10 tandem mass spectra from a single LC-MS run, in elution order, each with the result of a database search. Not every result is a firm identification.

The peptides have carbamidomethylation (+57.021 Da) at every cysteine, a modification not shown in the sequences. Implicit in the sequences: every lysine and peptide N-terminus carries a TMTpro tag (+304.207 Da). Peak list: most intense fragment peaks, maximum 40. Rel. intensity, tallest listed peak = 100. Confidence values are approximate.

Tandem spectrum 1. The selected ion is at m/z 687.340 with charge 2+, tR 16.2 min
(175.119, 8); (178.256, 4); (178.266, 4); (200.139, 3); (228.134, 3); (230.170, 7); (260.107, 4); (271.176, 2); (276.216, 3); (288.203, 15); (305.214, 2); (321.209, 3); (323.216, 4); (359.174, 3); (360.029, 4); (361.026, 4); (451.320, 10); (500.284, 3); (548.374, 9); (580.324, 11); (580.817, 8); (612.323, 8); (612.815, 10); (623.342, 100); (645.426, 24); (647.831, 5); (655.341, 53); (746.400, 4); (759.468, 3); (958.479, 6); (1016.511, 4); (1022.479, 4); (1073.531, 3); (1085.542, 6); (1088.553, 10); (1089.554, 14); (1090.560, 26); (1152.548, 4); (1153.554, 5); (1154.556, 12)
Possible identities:
  M(ox)QTEM(ox)ELR 0.85
Intensity explained: 22%; Taxon: Mus musculus
Ions assigned:
(175.119, 8) y1; (178.256, 4) unknown; (178.266, 4) unknown; (200.139, 3) unknown; (228.134, 3) unknown; (230.170, 7) unknown; (260.107, 4) unknown; (271.176, 2) y2-NH3; (276.216, 3) unknown; (288.203, 15) y2; (305.214, 2) whole tag; (321.209, 3) unknown; (323.216, 4) unknown; (359.174, 3) unknown; (360.029, 4) unknown; (361.026, 4) unknown; (451.320, 10) unknown; (500.284, 3) y4-CH4SO; (548.374, 9) unknown; (580.324, 11) unknown; (580.817, 8) unknown; (612.323, 8) unknown; (612.815, 10) unknown; (623.342, 100) unknown; (645.426, 24) unknown; (647.831, 5) unknown; (655.341, 53) p-CH4SO++; (746.400, 4) b4-CH4SO; (759.468, 3) unknown; (958.479, 6) unknown; (1016.511, 4) unknown; (1022.479, 4) b6-CH4SO; (1073.531, 3) unknown; (1085.542, 6) unknown; (1088.553, 10) unknown; (1089.554, 14) unknown; (1090.560, 26) unknown; (1152.548, 4) unknown; (1153.554, 5) unknown; (1154.556, 12) unknown

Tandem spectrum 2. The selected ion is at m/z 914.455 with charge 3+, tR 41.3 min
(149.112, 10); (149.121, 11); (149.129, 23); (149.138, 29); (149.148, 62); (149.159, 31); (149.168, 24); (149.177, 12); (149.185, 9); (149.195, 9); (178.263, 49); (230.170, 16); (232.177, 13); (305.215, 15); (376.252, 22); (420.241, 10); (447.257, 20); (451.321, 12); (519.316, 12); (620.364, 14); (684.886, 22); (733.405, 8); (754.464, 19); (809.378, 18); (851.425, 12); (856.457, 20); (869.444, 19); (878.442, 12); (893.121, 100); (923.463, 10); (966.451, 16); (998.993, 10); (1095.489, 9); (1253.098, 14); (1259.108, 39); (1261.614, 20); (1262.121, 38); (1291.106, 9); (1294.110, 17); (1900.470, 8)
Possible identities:
  AM(ox)NYDDEVDETREVTTTK 0.90
Intensity explained: 32%; Taxon: Mus musculus
Ions assigned:
(149.112, 10) unknown; (149.121, 11) unknown; (149.129, 23) unknown; (149.138, 29) unknown; (149.148, 62) unknown; (149.159, 31) unknown; (149.168, 24) unknown; (149.177, 12) unknown; (149.185, 9) unknown; (149.195, 9) unknown; (178.263, 49) unknown; (230.170, 16) unknown; (232.177, 13) unknown; (305.215, 15) whole tag; (376.252, 22) b1; (420.241, 10) unknown; (447.257, 20) unknown; (451.321, 12) y1; (519.316, 12) unknown; (620.364, 14) y8++; (684.886, 22) y9++; (733.405, 8) unknown; (754.464, 19) y4; (809.378, 18) unknown; (851.425, 12) b5-CH4SO; (856.457, 20) y12++; (869.444, 19) unknown; (878.442, 12) unknown; (893.121, 100) p-CH4SO+++; (923.463, 10) unknown; (966.451, 16) b6-CH4SO; (998.993, 10) unknown; (1095.489, 9) b16++; (1253.098, 14) unknown; (1259.108, 39) unknown; (1261.614, 20) unknown; (1262.121, 38) unknown; (1291.106, 9) unknown; (1294.110, 17) unknown; (1900.470, 8) unknown

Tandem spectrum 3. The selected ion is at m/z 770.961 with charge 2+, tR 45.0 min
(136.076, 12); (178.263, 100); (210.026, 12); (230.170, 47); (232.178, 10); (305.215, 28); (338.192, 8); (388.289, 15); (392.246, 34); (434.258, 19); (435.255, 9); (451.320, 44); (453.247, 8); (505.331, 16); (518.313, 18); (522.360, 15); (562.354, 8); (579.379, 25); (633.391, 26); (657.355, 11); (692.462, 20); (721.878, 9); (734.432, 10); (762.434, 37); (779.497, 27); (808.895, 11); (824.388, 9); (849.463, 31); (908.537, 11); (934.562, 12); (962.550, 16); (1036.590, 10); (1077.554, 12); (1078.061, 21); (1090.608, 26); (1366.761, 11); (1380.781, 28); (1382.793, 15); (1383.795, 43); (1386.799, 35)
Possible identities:
  SLQESLQK 0.99
Intensity explained: 43%; Taxon: Mus musculus
Ions assigned:
(136.076, 12) unknown; (178.263, 100) unknown; (210.026, 12) unknown; (230.170, 47) unknown; (232.178, 10) unknown; (305.215, 28) whole tag; (338.192, 8) unknown; (388.289, 15) unknown; (392.246, 34) b1; (434.258, 19) unknown; (435.255, 9) unknown; (451.320, 44) y1; (453.247, 8) unknown; (505.331, 16) b2; (518.313, 18) unknown; (522.360, 15) unknown; (562.354, 8) y2-NH3; (579.379, 25) y2; (633.391, 26) b3; (657.355, 11) unknown; (692.462, 20) y3; (721.878, 9) unknown; (734.432, 10) a4; (762.434, 37) b4; (779.497, 27) y4; (808.895, 11) unknown; (824.388, 9) unknown; (849.463, 31) b5; (908.537, 11) y5; (934.562, 12) unknown; (962.550, 16) b6; (1036.590, 10) y6; (1077.554, 12) unknown; (1078.061, 21) unknown; (1090.608, 26) b7; (1366.761, 11) unknown; (1380.781, 28) unknown; (1382.793, 15) unknown; (1383.795, 43) unknown; (1386.799, 35) unknown

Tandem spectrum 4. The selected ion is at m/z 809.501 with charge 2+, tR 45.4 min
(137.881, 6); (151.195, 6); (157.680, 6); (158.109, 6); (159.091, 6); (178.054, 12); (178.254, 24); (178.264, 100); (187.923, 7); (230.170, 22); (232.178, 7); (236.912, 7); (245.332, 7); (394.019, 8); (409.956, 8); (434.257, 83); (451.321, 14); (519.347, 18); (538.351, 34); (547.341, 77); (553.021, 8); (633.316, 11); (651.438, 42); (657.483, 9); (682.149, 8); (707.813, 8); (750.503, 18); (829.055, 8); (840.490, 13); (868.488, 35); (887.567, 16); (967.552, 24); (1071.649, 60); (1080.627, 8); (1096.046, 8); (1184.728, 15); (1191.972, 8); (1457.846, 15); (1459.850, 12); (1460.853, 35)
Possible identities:
  EIPSHVLSK 0.90
Intensity explained: 56%; Taxon: Mus musculus
Ions assigned:
(137.881, 6) unknown; (151.195, 6) unknown; (157.680, 6) unknown; (158.109, 6) unknown; (159.091, 6) unknown; (178.054, 12) unknown; (178.254, 24) unknown; (178.264, 100) unknown; (187.923, 7) unknown; (230.170, 22) unknown; (232.178, 7) unknown; (236.912, 7) unknown; (245.332, 7) unknown; (394.019, 8) unknown; (409.956, 8) unknown; (434.257, 83) b1; (451.321, 14) y1; (519.347, 18) a2; (538.351, 34) y2; (547.341, 77) b2; (553.021, 8) unknown; (633.316, 11) unknown; (651.438, 42) y3; (657.483, 9) unknown; (682.149, 8) unknown; (707.813, 8) unknown; (750.503, 18) y4; (829.055, 8) unknown; (840.490, 13) a5; (868.488, 35) b5; (887.567, 16) y5; (967.552, 24) b6; (1071.649, 60) y7; (1080.627, 8) b7; (1096.046, 8) unknown; (1184.728, 15) y8; (1191.972, 8) unknown; (1457.846, 15) unknown; (1459.850, 12) unknown; (1460.853, 35) unknown

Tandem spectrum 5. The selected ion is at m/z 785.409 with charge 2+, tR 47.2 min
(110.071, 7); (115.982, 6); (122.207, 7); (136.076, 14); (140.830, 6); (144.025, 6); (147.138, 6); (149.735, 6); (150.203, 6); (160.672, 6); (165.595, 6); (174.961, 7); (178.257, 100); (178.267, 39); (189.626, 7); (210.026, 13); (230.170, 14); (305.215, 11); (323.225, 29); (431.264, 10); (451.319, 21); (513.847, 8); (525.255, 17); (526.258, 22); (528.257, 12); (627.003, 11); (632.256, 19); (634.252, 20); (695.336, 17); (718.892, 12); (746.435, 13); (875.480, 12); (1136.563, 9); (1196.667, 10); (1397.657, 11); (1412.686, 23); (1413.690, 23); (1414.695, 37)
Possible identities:
  ELQAEIRYED 0.90
Intensity explained: 15%; Taxon: Mus musculus
Ions assigned:
(110.071, 7) unknown; (115.982, 6) unknown; (122.207, 7) unknown; (136.076, 14) Y immonium; (140.830, 6) unknown; (144.025, 6) unknown; (147.138, 6) unknown; (149.735, 6) unknown; (150.203, 6) unknown; (160.672, 6) unknown; (165.595, 6) unknown; (174.961, 7) unknown; (178.257, 100) unknown; (178.267, 39) unknown; (189.626, 7) unknown; (210.026, 13) unknown; (230.170, 14) unknown; (305.215, 11) whole tag; (323.225, 29) unknown; (431.264, 10) unknown; (451.319, 21) unknown; (513.847, 8) unknown; (525.255, 17) unknown; (526.258, 22) unknown; (528.257, 12) unknown; (627.003, 11) unknown; (632.256, 19) unknown; (634.252, 20) unknown; (695.336, 17) y5; (718.892, 12) b9++; (746.435, 13) b4; (875.480, 12) b5; (1136.563, 9) y9; (1196.667, 10) unknown; (1397.657, 11) unknown; (1412.686, 23) unknown; (1413.690, 23) unknown; (1414.695, 37) unknown

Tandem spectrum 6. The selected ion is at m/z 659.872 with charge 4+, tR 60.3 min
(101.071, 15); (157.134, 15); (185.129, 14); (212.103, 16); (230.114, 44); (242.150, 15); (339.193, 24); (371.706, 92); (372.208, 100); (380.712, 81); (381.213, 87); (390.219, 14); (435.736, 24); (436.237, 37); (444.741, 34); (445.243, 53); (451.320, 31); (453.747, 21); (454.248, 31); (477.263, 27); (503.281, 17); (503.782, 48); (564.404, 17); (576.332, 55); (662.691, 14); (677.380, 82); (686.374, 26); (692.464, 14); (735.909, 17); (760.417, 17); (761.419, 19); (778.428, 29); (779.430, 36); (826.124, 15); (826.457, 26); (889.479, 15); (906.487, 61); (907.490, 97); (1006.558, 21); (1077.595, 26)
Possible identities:
  FDEKENVSNCIQLK 0.90
Intensity explained: 11%; Taxon: Mus musculus
Ions assigned:
(101.071, 15) Q immonium; (157.134, 15) unknown; (185.129, 14) unknown; (212.103, 16) unknown; (230.114, 44) unknown; (242.150, 15) unknown; (339.193, 24) unknown; (371.706, 92) unknown; (372.208, 100) unknown; (380.712, 81) unknown; (381.213, 87) unknown; (390.219, 14) unknown; (435.736, 24) unknown; (436.237, 37) unknown; (444.741, 34) unknown; (445.243, 53) unknown; (451.320, 31) y1; (453.747, 21) unknown; (454.248, 31) unknown; (477.263, 27) unknown; (503.281, 17) unknown; (503.782, 48) unknown; (564.404, 17) y2; (576.332, 55) unknown; (662.691, 14) unknown; (677.380, 82) unknown; (686.374, 26) b6++; (692.464, 14) y3; (735.909, 17) b7++; (760.417, 17) unknown; (761.419, 19) unknown; (778.428, 29) unknown; (779.430, 36) b8++; (826.124, 15) unknown; (826.457, 26) unknown; (889.479, 15) unknown; (906.487, 61) unknown; (907.490, 97) unknown; (1006.558, 21) unknown; (1077.595, 26) unknown

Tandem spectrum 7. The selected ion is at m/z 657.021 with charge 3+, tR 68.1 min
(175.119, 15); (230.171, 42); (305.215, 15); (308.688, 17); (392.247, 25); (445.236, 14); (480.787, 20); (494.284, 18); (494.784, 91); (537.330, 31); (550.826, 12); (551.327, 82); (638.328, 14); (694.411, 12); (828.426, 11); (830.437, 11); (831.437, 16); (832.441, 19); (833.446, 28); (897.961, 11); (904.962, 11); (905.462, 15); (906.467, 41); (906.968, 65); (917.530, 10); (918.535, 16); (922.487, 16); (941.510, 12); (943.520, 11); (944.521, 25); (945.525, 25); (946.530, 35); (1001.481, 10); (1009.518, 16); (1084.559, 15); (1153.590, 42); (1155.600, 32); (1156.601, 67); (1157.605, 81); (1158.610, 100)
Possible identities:
  LFEASVETGDRVWR 0.90
Intensity explained: 9%; Taxon: Mus musculus
Ions assigned:
(175.119, 15) y1; (230.171, 42) unknown; (305.215, 15) whole tag; (308.688, 17) y4++; (392.247, 25) unknown; (445.236, 14) y7++; (480.787, 20) unknown; (494.284, 18) unknown; (494.784, 91) unknown; (537.330, 31) unknown; (550.826, 12) unknown; (551.327, 82) unknown; (638.328, 14) y11++; (694.411, 12) b3; (828.426, 11) unknown; (830.437, 11) unknown; (831.437, 16) unknown; (832.441, 19) unknown; (833.446, 28) unknown; (897.961, 11) unknown; (904.962, 11) unknown; (905.462, 15) unknown; (906.467, 41) unknown; (906.968, 65) unknown; (917.530, 10) unknown; (918.535, 16) unknown; (922.487, 16) unknown; (941.510, 12) unknown; (943.520, 11) unknown; (944.521, 25) unknown; (945.525, 25) unknown; (946.530, 35) unknown; (1001.481, 10) y8-NH3; (1009.518, 16) unknown; (1084.559, 15) unknown; (1153.590, 42) unknown; (1155.600, 32) unknown; (1156.601, 67) unknown; (1157.605, 81) unknown; (1158.610, 100) unknown

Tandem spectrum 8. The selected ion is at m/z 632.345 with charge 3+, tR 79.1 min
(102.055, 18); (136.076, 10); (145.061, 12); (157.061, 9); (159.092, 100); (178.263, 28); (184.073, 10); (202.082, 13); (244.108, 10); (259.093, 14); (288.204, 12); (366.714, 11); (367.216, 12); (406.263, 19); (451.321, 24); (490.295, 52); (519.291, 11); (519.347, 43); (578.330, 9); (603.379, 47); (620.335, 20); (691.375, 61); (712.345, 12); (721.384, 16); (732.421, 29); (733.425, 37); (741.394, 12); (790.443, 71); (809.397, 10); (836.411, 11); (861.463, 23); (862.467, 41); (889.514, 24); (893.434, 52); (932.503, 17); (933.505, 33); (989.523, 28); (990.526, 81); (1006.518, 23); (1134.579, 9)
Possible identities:
  EWAVVLGDTTVTSGR 0.99
Intensity explained: 40%; Taxon: Mus musculus
Ions assigned:
(102.055, 18) E immonium; (136.076, 10) unknown; (145.061, 12) unknown; (157.061, 9) unknown; (159.092, 100) W immonium; (178.263, 28) unknown; (184.073, 10) unknown; (202.082, 13) unknown; (244.108, 10) unknown; (259.093, 14) unknown; (288.204, 12) unknown; (366.714, 11) unknown; (367.216, 12) unknown; (406.263, 19) a1; (451.321, 24) unknown; (490.295, 52) unknown; (519.291, 11) y5; (519.347, 43) unknown; (578.330, 9) unknown; (603.379, 47) unknown; (620.335, 20) b2; (691.375, 61) b3; (712.345, 12) unknown; (721.384, 16) y7; (732.421, 29) unknown; (733.425, 37) unknown; (741.394, 12) unknown; (790.443, 71) b4; (809.397, 10) unknown; (836.411, 11) y8; (861.463, 23) unknown; (862.467, 41) unknown; (889.514, 24) b5; (893.434, 52) y9; (932.503, 17) unknown; (933.505, 33) unknown; (989.523, 28) unknown; (990.526, 81) unknown; (1006.518, 23) y10; (1134.579, 9) unknown

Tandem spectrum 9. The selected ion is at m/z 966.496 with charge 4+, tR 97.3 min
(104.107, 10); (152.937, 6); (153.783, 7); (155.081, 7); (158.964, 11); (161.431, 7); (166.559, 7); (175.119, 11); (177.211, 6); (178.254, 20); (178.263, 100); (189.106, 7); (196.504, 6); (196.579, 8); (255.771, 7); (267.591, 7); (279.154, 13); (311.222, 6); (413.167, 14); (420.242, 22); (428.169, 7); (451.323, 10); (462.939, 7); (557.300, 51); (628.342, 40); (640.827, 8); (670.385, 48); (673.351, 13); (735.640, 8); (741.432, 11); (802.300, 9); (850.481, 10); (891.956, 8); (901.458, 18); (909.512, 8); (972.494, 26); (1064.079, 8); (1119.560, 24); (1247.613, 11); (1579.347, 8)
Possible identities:
  DHLPTPGEEPLILM(ox)CGPPPMIQFACLPNLER 0.70
  DHLPTPGEEPLILMCGPPPM(ox)IQFACLPNLER 0.20
Taxon: Mus musculus
Ions assigned for the first candidate:
(104.107, 10) unknown; (152.937, 6) unknown; (153.783, 7) unknown; (155.081, 7) int(PG); (158.964, 11) unknown; (161.431, 7) unknown; (166.559, 7) unknown; (175.119, 11) y1; (177.211, 6) unknown; (178.254, 20) unknown; (178.263, 100) unknown; (189.106, 7) unknown; (196.504, 6) unknown; (196.579, 8) unknown; (255.771, 7) unknown; (267.591, 7) unknown; (279.154, 13) b2++; (311.222, 6) unknown; (413.167, 14) int(PGEE); (420.242, 22) b1; (428.169, 7) unknown; (451.323, 10) unknown; (462.939, 7) unknown; (557.300, 51) b2; (628.342, 40) y5; (640.827, 8) b9++; (670.385, 48) b3; (673.351, 13) unknown; (735.640, 8) unknown; (741.432, 11) y6; (802.300, 9) unknown; (850.481, 10) b5-H2O; (891.956, 8) y15++; (901.458, 18) y7; (909.512, 8) unknown; (972.494, 26) y8; (1064.079, 8) unknown; (1119.560, 24) y9; (1247.613, 11) y10; (1579.347, 8) unknown

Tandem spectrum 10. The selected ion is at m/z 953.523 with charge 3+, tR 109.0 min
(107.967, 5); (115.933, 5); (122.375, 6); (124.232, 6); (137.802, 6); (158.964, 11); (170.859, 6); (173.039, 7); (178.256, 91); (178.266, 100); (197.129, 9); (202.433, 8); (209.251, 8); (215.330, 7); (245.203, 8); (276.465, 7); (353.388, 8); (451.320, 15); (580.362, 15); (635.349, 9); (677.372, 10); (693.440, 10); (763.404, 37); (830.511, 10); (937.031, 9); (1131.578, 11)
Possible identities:
  GSWQPVGDLLIDSLQDHLEK 0.90
Intensity explained: 25%; Taxon: Mus musculus
Ions assigned:
(107.967, 5) unknown; (115.933, 5) unknown; (122.375, 6) unknown; (124.232, 6) unknown; (137.802, 6) unknown; (158.964, 11) unknown; (170.859, 6) unknown; (173.039, 7) unknown; (178.256, 91) unknown; (178.266, 100) unknown; (197.129, 9) unknown; (202.433, 8) unknown; (209.251, 8) unknown; (215.330, 7) unknown; (245.203, 8) unknown; (276.465, 7) unknown; (353.388, 8) unknown; (451.320, 15) y1; (580.362, 15) y2; (635.349, 9) b3; (677.372, 10) unknown; (693.440, 10) y3; (763.404, 37) b4; (830.511, 10) y4; (937.031, 9) unknown; (1131.578, 11) b8

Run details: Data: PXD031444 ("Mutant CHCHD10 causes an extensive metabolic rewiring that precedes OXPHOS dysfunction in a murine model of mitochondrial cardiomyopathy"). The material is from Mus musculus. Recorded for this sample: material: heart. The peptides come from proteins digested with trypsin. The spectra come from Orbitrap Fusion Lumos, and fragmentation was by HCD.